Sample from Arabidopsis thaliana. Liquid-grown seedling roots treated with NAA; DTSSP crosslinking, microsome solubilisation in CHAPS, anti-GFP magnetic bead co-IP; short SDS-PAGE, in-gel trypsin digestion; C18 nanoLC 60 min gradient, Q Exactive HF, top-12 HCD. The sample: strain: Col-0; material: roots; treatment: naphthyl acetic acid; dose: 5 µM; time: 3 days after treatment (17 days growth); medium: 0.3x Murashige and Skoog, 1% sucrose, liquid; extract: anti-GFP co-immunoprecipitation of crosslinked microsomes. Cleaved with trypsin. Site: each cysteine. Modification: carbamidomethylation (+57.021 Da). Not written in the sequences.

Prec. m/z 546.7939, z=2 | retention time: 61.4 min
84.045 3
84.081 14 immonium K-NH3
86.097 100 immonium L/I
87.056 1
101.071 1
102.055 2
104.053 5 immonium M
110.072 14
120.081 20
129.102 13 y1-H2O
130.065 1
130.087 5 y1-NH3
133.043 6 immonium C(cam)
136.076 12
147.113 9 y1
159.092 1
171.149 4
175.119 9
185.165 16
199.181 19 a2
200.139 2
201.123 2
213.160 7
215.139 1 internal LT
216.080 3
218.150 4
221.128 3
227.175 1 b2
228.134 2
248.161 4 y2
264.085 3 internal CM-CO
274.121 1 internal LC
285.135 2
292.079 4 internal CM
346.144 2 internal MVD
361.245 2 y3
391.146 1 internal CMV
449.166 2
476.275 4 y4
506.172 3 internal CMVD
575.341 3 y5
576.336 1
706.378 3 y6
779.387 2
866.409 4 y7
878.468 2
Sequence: LLCMVDLTK (99%)
Modifications: only the fixed ones
Molecular formula: C47H85N11O14S2
Calculated mass: 1091.5719 Da
Explained intensity: 64%
Cleavages seen: 7 of 8
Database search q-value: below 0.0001
Observed mass: 1091.573 Da
Residues whose order the peaks leave open: none